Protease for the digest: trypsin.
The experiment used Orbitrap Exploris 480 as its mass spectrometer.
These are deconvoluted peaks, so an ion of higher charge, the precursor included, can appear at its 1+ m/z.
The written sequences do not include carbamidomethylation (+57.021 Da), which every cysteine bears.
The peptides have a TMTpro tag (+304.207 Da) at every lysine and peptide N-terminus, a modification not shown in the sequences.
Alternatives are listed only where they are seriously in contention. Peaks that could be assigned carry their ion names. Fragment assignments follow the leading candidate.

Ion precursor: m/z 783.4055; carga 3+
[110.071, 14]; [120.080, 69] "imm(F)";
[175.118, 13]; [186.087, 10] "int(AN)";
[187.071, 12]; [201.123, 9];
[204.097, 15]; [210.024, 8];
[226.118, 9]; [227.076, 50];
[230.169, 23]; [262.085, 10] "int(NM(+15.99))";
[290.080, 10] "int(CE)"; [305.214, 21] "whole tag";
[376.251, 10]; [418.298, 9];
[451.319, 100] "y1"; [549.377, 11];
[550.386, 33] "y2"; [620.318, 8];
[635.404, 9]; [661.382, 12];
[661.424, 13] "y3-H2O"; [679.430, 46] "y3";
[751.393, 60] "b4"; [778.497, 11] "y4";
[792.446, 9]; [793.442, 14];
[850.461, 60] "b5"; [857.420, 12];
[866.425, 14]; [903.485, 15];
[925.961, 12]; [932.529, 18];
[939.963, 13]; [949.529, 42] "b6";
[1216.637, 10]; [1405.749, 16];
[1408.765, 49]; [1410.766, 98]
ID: PSFDVVCEANM(+15.99)VEVK 99%
Modifications: oxidation on M11
Elemental formula: C90[13C]14H168N20[15N]4O32S2
Monoisotopic mass: 2347.2049 Da
Mass error: -4.4 ppm
Intensity explained: 50%
Bonds covered: 7 of 14
Measured neutral mass: 2347.195 Da
Order not fixed by the main ion series: P1-D4, C7-M11